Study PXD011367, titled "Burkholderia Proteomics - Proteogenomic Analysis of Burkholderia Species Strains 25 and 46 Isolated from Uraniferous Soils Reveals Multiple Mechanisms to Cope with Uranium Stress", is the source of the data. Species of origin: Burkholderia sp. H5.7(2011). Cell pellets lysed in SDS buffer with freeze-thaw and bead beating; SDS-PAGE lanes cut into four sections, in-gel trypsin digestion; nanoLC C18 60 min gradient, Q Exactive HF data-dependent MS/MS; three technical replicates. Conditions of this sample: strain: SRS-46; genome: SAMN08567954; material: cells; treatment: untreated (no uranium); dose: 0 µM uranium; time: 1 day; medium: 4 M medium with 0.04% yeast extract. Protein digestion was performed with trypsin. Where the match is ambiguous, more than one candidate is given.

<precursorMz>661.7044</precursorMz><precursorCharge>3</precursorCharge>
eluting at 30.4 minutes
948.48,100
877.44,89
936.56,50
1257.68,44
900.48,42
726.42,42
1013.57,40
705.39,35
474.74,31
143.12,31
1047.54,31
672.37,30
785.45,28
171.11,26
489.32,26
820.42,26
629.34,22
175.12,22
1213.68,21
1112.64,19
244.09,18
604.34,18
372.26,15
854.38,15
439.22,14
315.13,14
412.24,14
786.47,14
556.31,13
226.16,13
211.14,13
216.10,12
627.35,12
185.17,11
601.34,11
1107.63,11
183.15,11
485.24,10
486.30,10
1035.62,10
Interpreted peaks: y1 +R 175.12, y4 +SVK 489.32, y5 +D 604.34, y6 +T 705.39, y7 +D 820.42, y8 +G 877.44, y8²⁺ 439.22, y9 +A 948.48, y9²⁺ 474.74, y10 +V 1047.54, y12 +PL 1257.68, y12²⁺ 629.34, y15²⁺ +AKI 785.45, b2 +VA 171.11, b5 +NEA 485.24, b7 +KI 726.42, b8²⁺ +P 412.24, b9 +L 936.56, b10 +V 1035.62, a2 143.12, internal-IP-CO 183.15, internal-IP 211.14, internal-NE-CO 216.10, internal-NE 244.09, internal-ANE 315.13
Best candidate: VANEAKIPLVAGDTDSVKR, probability 0.99
Formula: C85H147N25O29 | Calculated monoisotopic mass: 1982.0797 Da | Precursor error: +5.9 ppm | Cleavages seen: 13 of 18 | Measured neutral mass: 1982.091 Da | Order not fixed by the main ion series: V1-A2, N3-E4, K6-I7, S16-K18